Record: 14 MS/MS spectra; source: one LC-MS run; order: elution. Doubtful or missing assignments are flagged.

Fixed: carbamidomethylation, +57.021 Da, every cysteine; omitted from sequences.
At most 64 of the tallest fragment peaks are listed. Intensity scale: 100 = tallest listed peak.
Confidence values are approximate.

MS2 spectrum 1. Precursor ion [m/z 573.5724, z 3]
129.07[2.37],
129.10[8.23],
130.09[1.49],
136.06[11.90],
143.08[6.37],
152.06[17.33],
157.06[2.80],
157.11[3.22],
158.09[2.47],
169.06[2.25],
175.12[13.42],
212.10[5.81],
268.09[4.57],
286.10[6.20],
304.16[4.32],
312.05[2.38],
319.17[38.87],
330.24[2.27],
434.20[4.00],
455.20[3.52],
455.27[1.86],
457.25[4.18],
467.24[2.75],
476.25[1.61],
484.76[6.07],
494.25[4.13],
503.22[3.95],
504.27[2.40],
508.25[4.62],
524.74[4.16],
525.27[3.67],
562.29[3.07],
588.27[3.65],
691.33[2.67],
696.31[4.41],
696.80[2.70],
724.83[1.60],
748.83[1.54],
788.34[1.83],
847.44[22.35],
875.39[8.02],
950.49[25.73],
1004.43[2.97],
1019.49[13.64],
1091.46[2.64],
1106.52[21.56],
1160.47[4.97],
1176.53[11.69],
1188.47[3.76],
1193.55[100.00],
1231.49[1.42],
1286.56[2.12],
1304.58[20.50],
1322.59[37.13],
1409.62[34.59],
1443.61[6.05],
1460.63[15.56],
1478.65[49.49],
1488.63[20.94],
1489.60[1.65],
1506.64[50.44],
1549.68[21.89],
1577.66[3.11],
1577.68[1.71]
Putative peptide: AASS(ph)ESSGDREKDSGR
Posterior probability: 65%
Competing matches: AAS(ph)SESSGDREKDSGR (prob. 30%)
The fragments leave the site open.
From protein: Splicing factor 3B subunit 2 (Sf3b2, Q3UJB0) | Protein positions: 324-339 | Observed mass: 1717.695 Da
Ion assignments, taking the likeliest candidate: 143.08 b2, 157.11 y1-H2O, 158.09 y1-NH3, 175.12 y1, 212.10 b3-H2O, 319.17 y3, 434.20 y4, 588.27 y11-H2O²⁺, 691.33 y6, 696.31 y13-H3PO4²⁺, 847.44 y7, 1019.49 y9, 1106.52 y10, 1176.53 y11-NH3, 1193.55 y11, 1304.58 y12-H2O, 1322.59 y12, 1478.65 y14-H3PO4, 1489.60 y13, 1549.68 y15-H3PO4

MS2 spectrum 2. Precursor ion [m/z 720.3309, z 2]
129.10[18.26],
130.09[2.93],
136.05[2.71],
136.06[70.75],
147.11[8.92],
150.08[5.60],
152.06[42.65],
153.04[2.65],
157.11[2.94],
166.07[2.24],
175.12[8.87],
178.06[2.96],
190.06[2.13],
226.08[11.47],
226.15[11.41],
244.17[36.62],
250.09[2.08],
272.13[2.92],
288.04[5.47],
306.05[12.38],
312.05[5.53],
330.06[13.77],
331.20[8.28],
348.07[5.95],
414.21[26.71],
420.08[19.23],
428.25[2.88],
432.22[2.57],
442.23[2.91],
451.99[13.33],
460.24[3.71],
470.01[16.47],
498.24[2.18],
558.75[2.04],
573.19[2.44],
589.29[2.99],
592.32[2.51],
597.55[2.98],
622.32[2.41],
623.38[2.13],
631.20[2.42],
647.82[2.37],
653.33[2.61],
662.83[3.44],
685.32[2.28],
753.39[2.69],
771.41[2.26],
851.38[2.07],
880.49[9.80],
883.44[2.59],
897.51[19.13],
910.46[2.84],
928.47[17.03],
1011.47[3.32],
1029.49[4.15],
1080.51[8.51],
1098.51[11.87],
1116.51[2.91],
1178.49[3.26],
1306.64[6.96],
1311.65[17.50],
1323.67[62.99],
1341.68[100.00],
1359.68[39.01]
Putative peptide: RTSS(ph)PNKEESPK
Posterior probability: 85%
Competing matches: RTS(ph)SPNKEESPK (prob. 10%); RT(ph)SSPNKEESPK (prob. 5%)
The fragments leave the site open.
Chemical formula: C55H95N18O25P | Bonds covered: 6 of 11 | From protein: Poly(A) polymerase alpha (Papola, Q61183) | Protein positions: 645-656 | Observed mass: 1438.647 Da | Stretches of unproven order: R1-S4, P5-K7
Ion assignments, taking the likeliest candidate: 129.10 y1-H2O, 130.09 y1-NH3, 147.11 y1, 226.15 y2-H2O, 244.17 y2, 331.20 y3, 414.21 b4-H3PO4, 442.23 y4-H2O, 460.24 y4, 589.29 y5, 753.39 b7-H3PO4, 851.38 b7, 910.46 y8-H2O, 928.47 y8, 1011.47 b9-H3PO4, 1098.51 b10-H3PO4, 1178.49 b10-H2O

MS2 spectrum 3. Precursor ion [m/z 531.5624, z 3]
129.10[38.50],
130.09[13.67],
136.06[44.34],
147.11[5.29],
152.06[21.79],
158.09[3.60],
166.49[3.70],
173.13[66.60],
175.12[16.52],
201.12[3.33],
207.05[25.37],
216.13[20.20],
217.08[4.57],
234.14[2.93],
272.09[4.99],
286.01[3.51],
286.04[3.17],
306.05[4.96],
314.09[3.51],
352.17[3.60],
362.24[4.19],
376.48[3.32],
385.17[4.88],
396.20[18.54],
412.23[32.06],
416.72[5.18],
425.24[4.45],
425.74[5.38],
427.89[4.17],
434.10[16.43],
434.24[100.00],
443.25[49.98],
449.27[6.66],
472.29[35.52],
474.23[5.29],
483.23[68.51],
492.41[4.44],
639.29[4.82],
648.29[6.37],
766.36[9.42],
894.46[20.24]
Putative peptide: KSLS(ph)DSESDDSKSK
Posterior probability: 35%
Competing matches: KS(ph)LSDSESDDSKSK (prob. 30%); KSLSDS(ph)ESDDSKSK (prob. 20%)
The fragments leave the site open.
From protein: Chromobox protein homolog 3 (Cbx3, P23198) | Protein positions: 92-105 | Observed mass: 1591.665 Da
Ion assignments, taking the likeliest candidate: 129.10 y1-H2O, 130.09 y1-NH3, 147.11 y1, 216.13 b2, 234.14 y2, 362.24 y3, 449.27 y4, 766.36 y7

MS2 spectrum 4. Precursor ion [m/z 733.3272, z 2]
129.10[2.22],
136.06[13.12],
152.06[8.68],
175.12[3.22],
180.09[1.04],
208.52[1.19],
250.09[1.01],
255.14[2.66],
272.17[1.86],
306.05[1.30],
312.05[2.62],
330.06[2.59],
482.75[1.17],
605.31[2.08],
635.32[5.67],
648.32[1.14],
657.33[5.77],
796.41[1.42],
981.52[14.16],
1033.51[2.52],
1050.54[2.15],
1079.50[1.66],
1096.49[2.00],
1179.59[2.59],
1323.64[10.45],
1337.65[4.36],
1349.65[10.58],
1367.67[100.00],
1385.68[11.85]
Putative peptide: TSES(ph)PARGPSGSPR
Posterior probability: 75%
Competing matches: TS(ph)ESPARGPSGSPR (prob. 10%)
The fragments leave the site open.
From protein: Cytoplasmic dynein 1 light intermediate chain 2 (Dync1li2, Q6PDL0) | Protein positions: 380-393 | Observed mass: 1464.640 Da
Ion assignments, taking the likeliest candidate: 175.12 y1, 255.14 y2-NH3, 272.17 y2, 482.75 y10-NH3²⁺, 657.33 y7, 796.41 y8-NH3, 981.52 y10, 1050.54 y11-H3PO4, 1096.49 b12-H3PO4, 1179.59 y12-H3PO4

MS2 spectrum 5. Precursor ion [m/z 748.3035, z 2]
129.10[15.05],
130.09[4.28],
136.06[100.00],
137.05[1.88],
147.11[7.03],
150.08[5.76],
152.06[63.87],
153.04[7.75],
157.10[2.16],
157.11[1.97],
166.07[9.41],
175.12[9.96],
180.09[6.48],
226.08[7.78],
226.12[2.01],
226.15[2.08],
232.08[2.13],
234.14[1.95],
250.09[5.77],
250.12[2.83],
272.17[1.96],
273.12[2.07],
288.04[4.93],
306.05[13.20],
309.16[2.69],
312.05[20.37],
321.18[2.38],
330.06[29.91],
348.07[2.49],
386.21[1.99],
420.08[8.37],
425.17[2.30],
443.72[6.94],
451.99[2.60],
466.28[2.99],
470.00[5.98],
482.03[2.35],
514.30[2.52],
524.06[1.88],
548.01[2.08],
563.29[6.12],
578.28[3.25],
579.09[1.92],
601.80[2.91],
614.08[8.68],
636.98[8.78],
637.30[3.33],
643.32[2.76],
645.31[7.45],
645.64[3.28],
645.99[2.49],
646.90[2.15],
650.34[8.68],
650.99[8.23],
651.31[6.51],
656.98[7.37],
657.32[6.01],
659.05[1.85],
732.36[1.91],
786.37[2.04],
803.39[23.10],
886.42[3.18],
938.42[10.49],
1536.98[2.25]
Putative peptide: (pyro)-QTDPST(ph)PQQESSK
Posterior probability: 90%
Chemical formula: C57H91N16O29P | Bonds covered: 6 of 12 | From protein: Cyclin-dependent kinase 13 (Cdk13, Q69ZA1) | Protein positions: 1142-1154 | Observed mass: 1494.592 Da | Stretches of unproven order: Q1-P4, S5-T6, P7-Q8, Q9-E10
Ion assignments: 129.10 y1-H2O, 130.09 y1-NH3, 147.11 y1, 234.14 y2, 321.18 y3, 425.17 b4, 443.72 y8-H3PO4²⁺, 578.28 y5, 803.39 y7, 886.42 y8-H3PO4

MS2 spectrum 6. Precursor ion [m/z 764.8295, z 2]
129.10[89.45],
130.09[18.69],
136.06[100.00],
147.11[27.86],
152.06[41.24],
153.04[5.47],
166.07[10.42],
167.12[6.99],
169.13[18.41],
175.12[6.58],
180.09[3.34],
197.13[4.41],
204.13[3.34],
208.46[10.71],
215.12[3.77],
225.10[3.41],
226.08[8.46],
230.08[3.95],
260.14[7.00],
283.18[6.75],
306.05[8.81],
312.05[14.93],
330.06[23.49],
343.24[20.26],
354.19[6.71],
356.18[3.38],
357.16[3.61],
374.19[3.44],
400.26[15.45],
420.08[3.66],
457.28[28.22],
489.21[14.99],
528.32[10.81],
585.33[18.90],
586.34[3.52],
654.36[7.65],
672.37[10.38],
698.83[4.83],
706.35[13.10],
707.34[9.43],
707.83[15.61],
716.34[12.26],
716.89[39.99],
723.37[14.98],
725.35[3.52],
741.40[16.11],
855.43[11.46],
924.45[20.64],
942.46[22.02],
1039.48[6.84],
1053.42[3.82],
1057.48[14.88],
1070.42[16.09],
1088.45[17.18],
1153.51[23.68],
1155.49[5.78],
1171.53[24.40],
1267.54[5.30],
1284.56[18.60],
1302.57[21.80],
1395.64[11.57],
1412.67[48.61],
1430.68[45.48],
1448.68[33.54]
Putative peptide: KMNDSNS(ph)SGAGGPVK
Posterior probability: 80%
Competing matches: KMNDSNSS(ph)GAGGPVK (prob. 15%)
The fragments leave the site open.
From protein: Ras-related protein Rab-8B (Rab8b, P61028) | Protein positions: 176-190 | Observed mass: 1527.644 Da
Ion assignments, taking the likeliest candidate: 129.10 y1-H2O, 130.09 y1-NH3, 147.11 y1, 260.14 b2, 343.24 y3, 356.18 b3-H2O, 357.16 b3-NH3, 374.19 b3, 400.26 y4, 457.28 y5, 489.21 b4, 528.32 y6, 585.33 y7, 654.36 y8-H2O, 672.37 y8, 741.40 y9-H3PO4, 855.43 y10-H3PO4, 942.46 y11-H3PO4, 1088.45 b12-H3PO4, 1171.53 y13-H3PO4, 1284.56 b14-H3PO4, 1302.57 y14-H3PO4

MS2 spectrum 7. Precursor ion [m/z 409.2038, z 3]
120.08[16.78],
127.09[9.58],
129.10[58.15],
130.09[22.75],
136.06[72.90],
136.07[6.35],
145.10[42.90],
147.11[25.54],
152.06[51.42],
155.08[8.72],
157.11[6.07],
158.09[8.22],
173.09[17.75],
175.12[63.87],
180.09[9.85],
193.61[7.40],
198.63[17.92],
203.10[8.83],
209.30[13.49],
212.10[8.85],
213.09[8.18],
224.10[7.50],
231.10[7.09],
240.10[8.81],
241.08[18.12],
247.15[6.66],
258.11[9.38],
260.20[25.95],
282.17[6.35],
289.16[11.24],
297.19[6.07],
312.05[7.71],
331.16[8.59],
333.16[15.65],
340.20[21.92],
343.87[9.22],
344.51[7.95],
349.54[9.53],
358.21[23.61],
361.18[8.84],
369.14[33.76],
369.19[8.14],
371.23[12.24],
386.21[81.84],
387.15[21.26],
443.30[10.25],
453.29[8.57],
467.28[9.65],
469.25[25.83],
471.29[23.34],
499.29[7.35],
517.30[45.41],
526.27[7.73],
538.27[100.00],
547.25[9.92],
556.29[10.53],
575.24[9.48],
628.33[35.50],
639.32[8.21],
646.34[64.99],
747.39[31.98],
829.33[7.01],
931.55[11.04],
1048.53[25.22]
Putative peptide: KAGTITST(ph)PNR
Posterior probability: 65%
Competing matches: KAGTITS(ph)TPNR (prob. 20%); KAGTIT(ph)STPNR (prob. 15%)
The fragments leave the site open.
From protein: Protein phosphatase 1H (Ppm1h, Q3UYC0) | Protein positions: 106-116 | Observed mass: 1224.590 Da
Ion assignments, taking the likeliest candidate: 157.11 y1-H2O, 158.09 y1-NH3, 175.12 y1, 193.61 y3²⁺, 289.16 y2, 340.20 b4-H2O, 358.21 b4, 369.19 y3-NH3, 386.21 y3, 443.30 a5, 453.29 b5-H2O, 469.25 y4-H3PO4, 471.29 b5, 556.29 y5-H3PO4

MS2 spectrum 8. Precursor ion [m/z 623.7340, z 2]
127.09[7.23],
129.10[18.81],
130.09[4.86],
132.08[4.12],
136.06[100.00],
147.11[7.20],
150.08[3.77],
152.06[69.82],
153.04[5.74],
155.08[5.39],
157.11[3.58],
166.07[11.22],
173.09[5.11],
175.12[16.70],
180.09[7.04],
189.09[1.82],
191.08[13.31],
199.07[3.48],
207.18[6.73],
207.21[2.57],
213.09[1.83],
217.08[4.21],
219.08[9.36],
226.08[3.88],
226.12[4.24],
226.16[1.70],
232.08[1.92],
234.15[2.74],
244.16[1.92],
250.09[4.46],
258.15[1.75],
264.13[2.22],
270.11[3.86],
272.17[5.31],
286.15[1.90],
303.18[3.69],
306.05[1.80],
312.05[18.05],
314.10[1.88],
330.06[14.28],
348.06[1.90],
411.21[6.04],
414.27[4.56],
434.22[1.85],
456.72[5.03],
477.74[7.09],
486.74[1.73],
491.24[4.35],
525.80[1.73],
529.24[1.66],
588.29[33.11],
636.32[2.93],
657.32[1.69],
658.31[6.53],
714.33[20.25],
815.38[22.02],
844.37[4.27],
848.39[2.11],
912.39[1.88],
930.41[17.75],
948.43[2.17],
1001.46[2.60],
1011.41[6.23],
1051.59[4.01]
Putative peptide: M(ox)ADTGS(ph)PGMQR
Posterior probability: 98%
Chemical formula: C44H76N15O21PS2 | Bonds covered: 6 of 10 | From protein: Kinesin-like protein KIF1B (Kif1b, Q60575) | Protein positions: 1449-1459 | Observed mass: 1245.453 Da | Stretches of unproven order: M1-A2, D3-S6
Ion assignments: 155.08 b2-CH4SO, 157.11 y1-H2O, 175.12 y1, 191.08 a2, 219.08 b2, 270.11 b3-CH4SO, 286.15 y2-NH3, 303.18 y2, 434.22 y3, 491.24 y4, 588.29 y5, 714.33 y7-H3PO4, 815.38 y8-H3PO4, 930.41 y9-H3PO4, 1001.46 y10-H3PO4

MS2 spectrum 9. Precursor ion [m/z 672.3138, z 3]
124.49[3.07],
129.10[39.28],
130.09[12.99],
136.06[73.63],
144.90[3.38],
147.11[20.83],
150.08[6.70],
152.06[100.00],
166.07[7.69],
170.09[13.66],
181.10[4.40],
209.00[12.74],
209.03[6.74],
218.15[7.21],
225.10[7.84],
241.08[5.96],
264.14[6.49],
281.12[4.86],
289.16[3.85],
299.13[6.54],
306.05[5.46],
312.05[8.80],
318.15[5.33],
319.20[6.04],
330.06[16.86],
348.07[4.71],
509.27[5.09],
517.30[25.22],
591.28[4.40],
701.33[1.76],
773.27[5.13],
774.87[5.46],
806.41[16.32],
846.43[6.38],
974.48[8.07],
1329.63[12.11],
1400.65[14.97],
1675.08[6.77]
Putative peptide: KSHSS(ph)PSLHQEEAPTTAK
Posterior probability: 45%
Competing matches: KSHSSPS(ph)LHQEEAPTTAK (prob. 20%); KSHS(ph)SPSLHQEEAPTTAK (prob. 15%); KS(ph)HSSPSLHQEEAPTTAK (prob. 10%)
The fragments leave the site open.
From protein: PH and SEC7 domain-containing protein 4 (Psd4, Q8BLR5) | Protein positions: 965-982 | Observed mass: 2013.920 Da
Ion assignments, taking the likeliest candidate: 129.10 y1-H2O, 130.09 y1-NH3, 147.11 y1, 218.15 y2, 319.20 y3, 517.30 y5, 806.41 b8-H3PO4, 846.43 y8, 974.48 y9, 1329.63 b12-H3PO4, 1400.65 b13-H3PO4

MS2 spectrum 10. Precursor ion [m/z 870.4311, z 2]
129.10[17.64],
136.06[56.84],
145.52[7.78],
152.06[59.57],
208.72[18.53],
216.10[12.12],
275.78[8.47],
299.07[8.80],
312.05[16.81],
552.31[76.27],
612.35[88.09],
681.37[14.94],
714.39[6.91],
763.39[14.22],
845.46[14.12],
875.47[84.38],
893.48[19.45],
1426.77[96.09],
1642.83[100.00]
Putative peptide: TNPPTQKPPS(ph)PPVSGR
Posterior probability: 85%
Chemical formula: C72H119N22O26P | Bonds covered: 2 of 15 | Observed mass: 1738.848 Da | Stretches of unproven order: T1-N2, P3-S10, P11-R16
Ion assignments: 216.10 b2, 552.31 int. PPTQK, 612.35 y6, 681.37 y7-H3PO4, 875.47 y9-H3PO4, 1426.77 y14-H3PO4

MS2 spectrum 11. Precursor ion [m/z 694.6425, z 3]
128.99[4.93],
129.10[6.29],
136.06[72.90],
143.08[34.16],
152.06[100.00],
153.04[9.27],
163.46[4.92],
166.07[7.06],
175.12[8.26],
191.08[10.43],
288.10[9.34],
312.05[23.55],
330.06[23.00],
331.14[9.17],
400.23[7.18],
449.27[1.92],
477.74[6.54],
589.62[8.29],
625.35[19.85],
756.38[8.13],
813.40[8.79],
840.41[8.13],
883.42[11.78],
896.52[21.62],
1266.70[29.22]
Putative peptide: SMS(ph)ADEDLQEPSRRPQR
Posterior probability: 65%
Competing matches: S(ph)MSADEDLQEPSRRPQR (prob. 25%)
The fragments leave the site open.
From protein: Negative elongation factor E (Nelfe, P19426) | Protein positions: 113-129 | Observed mass: 2080.906 Da
Ion assignments, taking the likeliest candidate: 175.12 y1, 191.08 a2, 288.10 b3-H3PO4, 400.23 y3, 813.40 y13²⁺, 840.41 y14-NH3²⁺, 883.42 y15-H3PO4²⁺, 896.52 y7, 1266.70 y10

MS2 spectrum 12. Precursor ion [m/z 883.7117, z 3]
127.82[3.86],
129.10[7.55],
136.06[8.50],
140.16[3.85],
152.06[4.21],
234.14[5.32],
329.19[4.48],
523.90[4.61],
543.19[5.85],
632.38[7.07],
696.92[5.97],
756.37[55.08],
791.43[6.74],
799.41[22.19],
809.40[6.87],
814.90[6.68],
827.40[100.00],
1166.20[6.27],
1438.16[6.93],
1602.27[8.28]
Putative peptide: TARPNSEAPLS(ph)GS(ph)EDADDSNKLSK
Posterior probability: 55%
Observed mass: 2648.113 Da
Ion assignments: 129.10 y1-H2O, 234.14 y2, 329.19 b3, 756.37 b7, 791.43 y7, 799.41 a8, 809.40 b8-H2O, 827.40 b8

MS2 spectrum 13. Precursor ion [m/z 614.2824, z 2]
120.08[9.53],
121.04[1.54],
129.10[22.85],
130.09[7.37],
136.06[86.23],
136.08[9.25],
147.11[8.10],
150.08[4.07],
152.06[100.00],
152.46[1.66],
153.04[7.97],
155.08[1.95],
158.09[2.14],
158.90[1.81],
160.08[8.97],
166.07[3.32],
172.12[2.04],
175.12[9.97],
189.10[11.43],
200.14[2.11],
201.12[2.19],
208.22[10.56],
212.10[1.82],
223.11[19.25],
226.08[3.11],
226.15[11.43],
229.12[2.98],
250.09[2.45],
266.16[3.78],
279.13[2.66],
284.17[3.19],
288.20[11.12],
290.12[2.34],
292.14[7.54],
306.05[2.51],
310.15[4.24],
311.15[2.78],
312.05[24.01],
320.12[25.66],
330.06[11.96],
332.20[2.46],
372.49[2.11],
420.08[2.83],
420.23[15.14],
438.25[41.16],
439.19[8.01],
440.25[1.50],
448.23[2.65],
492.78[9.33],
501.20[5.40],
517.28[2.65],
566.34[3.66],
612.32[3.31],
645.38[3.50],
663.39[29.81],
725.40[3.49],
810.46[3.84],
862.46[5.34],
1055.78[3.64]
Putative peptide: SYS(ph)FPKPGHK
Posterior probability: 85%
Competing matches: S(ph)YSFPKPGHK (prob. 15%)
The fragments leave the site open.
Chemical formula: C54H79N14O17P | Bonds covered: 6 of 9 | From protein: Tyrosine-protein kinase SYK (Syk, P48025) | Protein positions: 289-298 | Observed mass: 1226.550 Da | Stretches of unproven order: S1-S3, P7-G8
Ion assignments, taking the likeliest candidate: 120.08 imm. F, 129.10 y1-H2O, 130.09 y1-NH3, 136.08 imm. Y, 147.11 y1, 223.11 a2, 266.16 y2-H2O, 284.17 y2, 292.14 int. PGH, 320.12 b3-H3PO4, 332.20 y6²⁺, 420.23 y4-H2O, 438.25 y4, 440.25 y8-H3PO4²⁺, 517.28 int. PKPGH, 566.34 y5, 663.39 y6, 810.46 y7

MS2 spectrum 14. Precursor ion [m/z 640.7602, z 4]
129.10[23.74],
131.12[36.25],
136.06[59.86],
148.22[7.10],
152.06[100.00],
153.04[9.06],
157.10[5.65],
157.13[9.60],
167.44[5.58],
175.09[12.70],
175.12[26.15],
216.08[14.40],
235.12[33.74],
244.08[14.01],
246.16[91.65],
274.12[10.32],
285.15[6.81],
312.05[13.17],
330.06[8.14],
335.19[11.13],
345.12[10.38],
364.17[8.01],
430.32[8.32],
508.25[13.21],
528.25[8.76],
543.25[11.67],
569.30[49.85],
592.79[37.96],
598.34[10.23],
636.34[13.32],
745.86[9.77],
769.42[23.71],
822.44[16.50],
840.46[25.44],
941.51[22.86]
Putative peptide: LCPHEQEDADCS(ph)SESVKFDAR
Posterior probability: 45%
Competing matches: LCPHEQEDADCSS(ph)ESVKFDAR (prob. 40%)
The fragments leave the site open.
From protein: Macrophage scavenger receptor types I and II (Msr1, P30204) | Protein positions: 11-31 | Observed mass: 2559.012 Da
Ion assignments, taking the likeliest candidate: 175.12 y1, 246.16 y2, 274.12 b2, 508.25 y4, 636.34 y5, 822.44 y7

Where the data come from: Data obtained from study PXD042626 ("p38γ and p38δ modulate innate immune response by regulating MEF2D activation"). Sample organism: Mus musculus. Cleaved with trypsin. The mass spectrometer used for acquisition was Q Exactive HF.